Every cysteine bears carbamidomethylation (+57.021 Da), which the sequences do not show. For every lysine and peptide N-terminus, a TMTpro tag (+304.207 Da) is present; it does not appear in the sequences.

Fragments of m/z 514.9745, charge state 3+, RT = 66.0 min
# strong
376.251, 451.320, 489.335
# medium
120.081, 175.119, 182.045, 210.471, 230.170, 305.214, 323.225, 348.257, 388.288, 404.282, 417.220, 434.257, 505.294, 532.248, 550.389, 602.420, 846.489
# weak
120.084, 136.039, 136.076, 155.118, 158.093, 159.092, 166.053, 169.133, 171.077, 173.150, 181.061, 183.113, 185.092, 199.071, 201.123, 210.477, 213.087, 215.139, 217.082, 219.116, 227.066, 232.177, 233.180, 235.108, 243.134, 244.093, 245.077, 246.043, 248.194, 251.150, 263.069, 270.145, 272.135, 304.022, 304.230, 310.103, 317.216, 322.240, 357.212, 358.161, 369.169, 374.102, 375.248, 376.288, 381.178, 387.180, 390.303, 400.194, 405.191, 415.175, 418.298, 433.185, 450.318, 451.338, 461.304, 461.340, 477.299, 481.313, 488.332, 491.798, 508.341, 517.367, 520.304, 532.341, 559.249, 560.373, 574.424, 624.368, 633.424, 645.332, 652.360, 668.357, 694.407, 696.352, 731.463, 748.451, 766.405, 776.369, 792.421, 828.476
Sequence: AILEDM[Oxidation]VK (prob. 99%)
Modified residues: oxidation on M6; Error: +2.1 ppm; Share of listed intensity explained: 50%; Bonds covered: 7 of 7; Organism: Rattus norvegicus; Precursor neutral mass: 1541.902 Da
Identified fragments: 451.320 [y1], 550.389 [y2], 376.251 [b1], 489.335 [b2], 602.420 [b3], 731.463 [b4], 846.489 [b5], 633.424 [y3-CH4SO], 748.451 [y4-CH4SO], 828.476 [b5-H2O], 348.257 [a1], 461.340 [a2], 574.424 [a3], 215.139 [internal-LE-CO], 217.082 [internal-ED-CO], 227.066 [internal-ED-H2O], 243.134 [internal-LE], 245.077 [internal-ED], 263.069 [internal-DM[Oxidation]], 358.161 [internal-LED], 305.214 [cleaved tag]

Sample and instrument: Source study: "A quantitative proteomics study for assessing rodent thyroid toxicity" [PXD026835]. The sample material stems from Rattus norvegicus. The sample: strain: Wistar (RjHan:WI), male; material: liver; fraction: 2. Protease used: trypsin. Run on Q Exactive HF, fragmented with HCD.